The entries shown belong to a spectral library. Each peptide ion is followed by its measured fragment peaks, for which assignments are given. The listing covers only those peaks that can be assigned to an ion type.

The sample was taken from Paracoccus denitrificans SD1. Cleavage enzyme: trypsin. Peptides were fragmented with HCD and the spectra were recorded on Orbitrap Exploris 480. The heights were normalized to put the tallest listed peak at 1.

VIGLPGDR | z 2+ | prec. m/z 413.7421
x 70.066 rel 0.11 assignment imm. P,
x 72.082 rel 0.27 assignment imm. V,
x 86.097 rel 1.00 assignment imm. L/I,
x 88.040 rel 0.04 assignment imm. D,
x 112.087 rel 0.02 assignment imm. R-NH3,
x 175.119 rel 0.15 assignment y1,
x 185.165 rel 0.52 assignment a2,
x 213.160 rel 0.15 assignment b2,
x 222.614 rel 0.03 assignment y4++,
x 270.181 rel 0.14 assignment b3,
x 427.192 rel 0.05 assignment y4-NH3,
x 444.220 rel 0.27 assignment y4,
x 557.303 rel 0.02 assignment y5,
x 614.325 rel 0.48 assignment y6,
x 727.411 rel 0.04 assignment y7
Estimated confidence: very high, 99%

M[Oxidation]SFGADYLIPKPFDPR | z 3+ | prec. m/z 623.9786
x 136.076 rel 0.05 assignment imm. Y,
x 171.076 rel 0.02 assignment b2-CH4SO,
x 175.119 rel 0.09 assignment y1,
x 207.080 rel 0.06 assignment a2,
x 217.063 rel 0.01 assignment b2-H2O,
x 226.155 rel 0.11 assignment internal PK,
x 235.075 rel 0.10 assignment b2,
x 254.160 rel 0.02 assignment y2-H2O,
x 255.145 rel 0.03 assignment y2-NH3,
x 272.171 rel 1.00 assignment y2,
x 277.155 rel 0.02 assignment internal YL,
x 279.098 rel 0.01 assignment internal DY,
x 318.146 rel 0.02 assignment b3-CH4SO,
x 360.155 rel 0.08 assignment internal PFD,
x 364.131 rel 0.01 assignment b3-H2O,
x 382.143 rel 0.05 assignment b3,
x 391.161 rel 0.01 assignment internal FGAD,
x 392.181 rel 0.02 assignment internal DYL,
x 407.157 rel 0.01 assignment internal GADY,
x 463.219 rel 0.01 assignment internal ADYL,
x 488.251 rel 0.02 assignment internal KPFD,
x 585.303 rel 0.21 assignment internal PKPFD,
x 631.319 rel 0.06 assignment y5,
x 744.899 rel 0.01 assignment y13++,
x 745.406 rel 0.02 assignment y13++ M+1,
x 788.292 rel 0.01 assignment b7,
x 837.383 rel 0.01 assignment b8-CH4SO,
x 856.469 rel 0.17 assignment y7,
x 883.365 rel 0.01 assignment b8-H2O,
x 901.377 rel 0.01 assignment b8,
x 969.552 rel 0.02 assignment y8,
x 1082.643 rel 0.01 assignment y9
Estimated confidence: very high, 99%

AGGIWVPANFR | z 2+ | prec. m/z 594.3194
x 86.097 rel 0.64 assignment imm. L/I,
x 120.081 rel 0.07 assignment imm. F,
x 129.066 rel 0.05 assignment b2,
x 141.103 rel 0.02 assignment internal PA-CO,
x 143.118 rel 0.23 assignment internal GI-CO,
x 159.092 rel 0.14 assignment imm. W,
x 169.097 rel 0.01 assignment internal PA,
x 169.133 rel 0.02 assignment internal VP-CO,
x 171.113 rel 0.03 assignment internal GI,
x 175.119 rel 0.08 assignment y1,
x 186.087 rel 0.17 assignment b3,
x 197.128 rel 0.01 assignment internal VP,
x 228.134 rel 0.02 assignment internal GGI,
x 258.160 rel 0.09 assignment internal WV-CO,
x 271.176 rel 0.42 assignment a4,
x 283.140 rel 0.05 assignment internal PAN,
x 286.154 rel 0.04 assignment internal WV,
x 299.171 rel 0.12 assignment b4,
x 302.663 rel 0.06 assignment y5++,
x 357.190 rel 0.04 assignment internal GIW,
x 414.214 rel 0.03 assignment internal GGIW,
x 419.203 rel 0.02 assignment y3-NH3,
x 436.233 rel 0.01 assignment y3,
x 457.256 rel 0.09 assignment a5,
x 485.249 rel 0.11 assignment b5,
x 507.266 rel 0.02 assignment y4,
x 556.321 rel 0.04 assignment a6,
x 584.319 rel 0.05 assignment b6,
x 587.293 rel 0.08 assignment y5-NH3,
x 604.320 rel 1.00 assignment y5,
x 686.359 rel 0.02 assignment y6-NH3,
x 703.389 rel 0.34 assignment y6,
x 872.433 rel 0.01 assignment y7-NH3,
x 889.467 rel 0.66 assignment y7
Estimated confidence: very high, 99%

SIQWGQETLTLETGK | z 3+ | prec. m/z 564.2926
x 147.113 rel 0.10 assignment y1,
x 159.092 rel 0.12 assignment imm. W,
x 173.128 rel 1.00 assignment a2,
x 183.113 rel 0.09 assignment b2-H2O,
x 187.108 rel 0.69 assignment y2-NH3,
x 201.123 rel 0.45 assignment b2,
x 204.134 rel 0.09 assignment y2,
x 305.182 rel 0.16 assignment y3,
x 329.182 rel 0.15 assignment b3,
x 434.221 rel 0.15 assignment y4,
x 547.304 rel 0.52 assignment y5,
x 648.355 rel 0.63 assignment y6,
x 761.441 rel 0.15 assignment y7,
x 862.486 rel 0.15 assignment y8,
x 991.531 rel 0.13 assignment y9
Estimated confidence: very high, 99%